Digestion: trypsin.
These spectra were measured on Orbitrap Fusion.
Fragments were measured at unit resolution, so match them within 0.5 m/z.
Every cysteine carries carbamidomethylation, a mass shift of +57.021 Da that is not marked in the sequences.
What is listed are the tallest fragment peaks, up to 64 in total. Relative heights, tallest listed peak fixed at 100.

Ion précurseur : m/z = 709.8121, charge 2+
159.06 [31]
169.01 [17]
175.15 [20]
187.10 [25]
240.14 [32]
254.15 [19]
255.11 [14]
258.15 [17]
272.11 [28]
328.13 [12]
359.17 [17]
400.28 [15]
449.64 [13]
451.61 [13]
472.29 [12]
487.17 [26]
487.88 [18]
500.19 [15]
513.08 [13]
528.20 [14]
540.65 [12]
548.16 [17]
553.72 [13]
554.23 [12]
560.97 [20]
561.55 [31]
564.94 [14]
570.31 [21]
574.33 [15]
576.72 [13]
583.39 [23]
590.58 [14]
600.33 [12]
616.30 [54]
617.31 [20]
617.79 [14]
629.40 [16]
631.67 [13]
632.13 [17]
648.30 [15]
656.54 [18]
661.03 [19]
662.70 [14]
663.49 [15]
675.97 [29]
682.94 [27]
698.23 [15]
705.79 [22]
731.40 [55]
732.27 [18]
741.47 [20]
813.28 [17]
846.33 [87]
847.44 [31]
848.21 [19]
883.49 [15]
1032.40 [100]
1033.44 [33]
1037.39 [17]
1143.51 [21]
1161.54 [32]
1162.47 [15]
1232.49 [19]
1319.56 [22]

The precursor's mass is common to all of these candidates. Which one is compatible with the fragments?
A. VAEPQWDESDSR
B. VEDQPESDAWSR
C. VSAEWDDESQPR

(C)
Matches (b and y ions) = 2 for A, 4 for B and 13 for C.

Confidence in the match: confident, 99%
Assignments: {"b2-H2O": 169.01, "y1": 175.15, "b2": 187.10, "b3-H2O": 240.14, "y2-H2O": 254.15, "b3": 258.15, "y2": 272.11, "a4": 359.17, "y3": 400.28, "y4": 487.17, "y5": 616.30, "y5 isotope": 617.31, "y6": 731.40, "y6 isotope": 732.27, "y7": 846.33, "y7 isotope": 847.44, "y8": 1032.40, "y8 isotope": 1033.44, "y9-H2O": 1143.51, "y9": 1161.54, "y9 isotope": 1162.47, "y10": 1232.49, "y11": 1319.56}